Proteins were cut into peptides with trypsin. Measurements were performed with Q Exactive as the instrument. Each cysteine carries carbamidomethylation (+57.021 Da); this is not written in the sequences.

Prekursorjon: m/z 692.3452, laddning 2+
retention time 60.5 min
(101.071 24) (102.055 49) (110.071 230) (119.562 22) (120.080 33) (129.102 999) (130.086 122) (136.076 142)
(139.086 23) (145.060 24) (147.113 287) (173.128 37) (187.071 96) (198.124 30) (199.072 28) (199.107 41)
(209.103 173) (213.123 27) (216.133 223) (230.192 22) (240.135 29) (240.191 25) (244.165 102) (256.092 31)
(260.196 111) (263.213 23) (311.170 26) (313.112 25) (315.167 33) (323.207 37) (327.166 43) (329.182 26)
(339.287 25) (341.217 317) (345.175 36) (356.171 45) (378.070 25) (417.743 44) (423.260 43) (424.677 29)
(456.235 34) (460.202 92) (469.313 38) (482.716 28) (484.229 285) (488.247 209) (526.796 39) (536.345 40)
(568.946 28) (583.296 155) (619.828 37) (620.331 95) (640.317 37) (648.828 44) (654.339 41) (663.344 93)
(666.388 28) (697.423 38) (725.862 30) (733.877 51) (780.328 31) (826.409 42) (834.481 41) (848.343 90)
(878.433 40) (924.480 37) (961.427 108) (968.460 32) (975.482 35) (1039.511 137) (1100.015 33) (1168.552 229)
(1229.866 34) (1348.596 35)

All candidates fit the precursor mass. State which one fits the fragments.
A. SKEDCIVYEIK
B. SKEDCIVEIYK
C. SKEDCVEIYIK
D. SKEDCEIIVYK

Selected: C, SKEDCVEIYIK.

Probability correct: 0.99
Peaks accounted for: 102.055: E immonium, 129.102: y1-H2O+, 130.086: y1-NH3+, 136.076: Y immonium, 147.113: y1+, 198.124: b2-H2O+, 199.107: b2-NH3+, 216.133: b2+, 260.196: y2+, 327.166: b3-H2O+, 345.175: b3+, 423.260: y3+, 424.677: b7++, 460.202: b4+, 536.345: y4+, 640.317: y10-NH3++, 648.828: y10++, 848.343: b7+, 924.480: y7+, 961.427: b8+, 1039.511: y8+, 1168.552: y9+